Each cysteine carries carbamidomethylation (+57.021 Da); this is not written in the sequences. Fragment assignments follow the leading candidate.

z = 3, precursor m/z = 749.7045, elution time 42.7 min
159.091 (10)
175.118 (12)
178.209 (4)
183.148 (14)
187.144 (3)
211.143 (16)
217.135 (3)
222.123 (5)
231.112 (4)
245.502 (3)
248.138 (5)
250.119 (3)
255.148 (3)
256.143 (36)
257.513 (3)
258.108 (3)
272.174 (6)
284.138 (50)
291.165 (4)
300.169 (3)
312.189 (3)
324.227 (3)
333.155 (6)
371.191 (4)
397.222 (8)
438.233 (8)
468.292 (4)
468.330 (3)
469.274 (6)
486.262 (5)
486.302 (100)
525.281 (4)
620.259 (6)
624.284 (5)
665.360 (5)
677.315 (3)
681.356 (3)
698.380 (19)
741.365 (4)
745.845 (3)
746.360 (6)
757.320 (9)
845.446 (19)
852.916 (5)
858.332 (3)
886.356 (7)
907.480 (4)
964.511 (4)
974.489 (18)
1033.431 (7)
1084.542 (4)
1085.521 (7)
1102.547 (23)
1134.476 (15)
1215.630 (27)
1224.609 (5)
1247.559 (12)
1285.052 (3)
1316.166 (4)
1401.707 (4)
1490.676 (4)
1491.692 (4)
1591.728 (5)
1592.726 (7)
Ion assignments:
* 175.118 = y1
* 333.155 = b3
* 525.281 = b5-H2O
* 620.259 = y5
* 624.284 = y10++
* 745.845 = y13++
* 757.320 = y6
* 852.916 = y15++
* 886.356 = y7
* 1033.431 = y8
* 1134.476 = y9
* 1247.559 = y10
* 1490.676 = y13
* 1591.728 = y14
* 1592.726 = y14 M+1
Match: FGQPLITGSVLTFEHSENDR
Assignment confidence: 99%
Runners-up: none in contention
Intensity explained: 18%; Bond coverage: 11 of 19; Source protein: Phosphoribosylformylglycinamidine synthase (purL, A5FAQ1); Position in protein: 333-352; Protein's organism: Flavobacterium johnsoniae; Precursor neutral mass: 2246.092 Da
Apparently also in the isolation window: QFSTEEINIFSGK (2+), giving y3 291.165, y4 438.233, y6 665.360, y8 907.480, y11 1224.609

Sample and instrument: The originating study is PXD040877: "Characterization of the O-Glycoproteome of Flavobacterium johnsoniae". Sample from Flavobacterium johnsoniae UW101. Conditions of this sample: strain: UW101; extract: SDS-PAGE gel bands, trypsin digest. Enzymatic digestion was performed using trypsin. The data come from Orbitrap Fusion Lumos.